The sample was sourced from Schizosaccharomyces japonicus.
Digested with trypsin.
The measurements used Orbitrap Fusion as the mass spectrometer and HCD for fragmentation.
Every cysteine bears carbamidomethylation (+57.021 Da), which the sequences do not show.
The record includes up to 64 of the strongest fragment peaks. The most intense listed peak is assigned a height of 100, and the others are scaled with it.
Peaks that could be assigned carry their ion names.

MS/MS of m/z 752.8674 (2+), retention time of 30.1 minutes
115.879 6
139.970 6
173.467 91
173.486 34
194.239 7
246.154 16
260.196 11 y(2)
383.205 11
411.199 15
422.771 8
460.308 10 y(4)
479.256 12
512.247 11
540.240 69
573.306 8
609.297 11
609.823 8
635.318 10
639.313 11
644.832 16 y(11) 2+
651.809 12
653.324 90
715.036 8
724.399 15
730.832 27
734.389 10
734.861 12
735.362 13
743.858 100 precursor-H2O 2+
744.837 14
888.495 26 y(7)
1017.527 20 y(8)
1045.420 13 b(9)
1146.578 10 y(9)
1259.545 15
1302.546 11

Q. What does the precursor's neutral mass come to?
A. Neutral mass: 1503.720 Da; formula: (m/z − 1.00728) × 2.

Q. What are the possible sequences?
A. ESAAEEHYQSILK
Match confidence: 99%

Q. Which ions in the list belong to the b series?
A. b9.

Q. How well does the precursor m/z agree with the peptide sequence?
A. We calculate m/z 752.8675, so the error is -0.2 ppm.

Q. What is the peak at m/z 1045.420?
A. m/z: 1045.420 | Ion: b(9) | Description: the first 9 residues (ESAAEEHYQ), charge 1+

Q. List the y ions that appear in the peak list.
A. y2, y4, y7, y8, y9 and y11.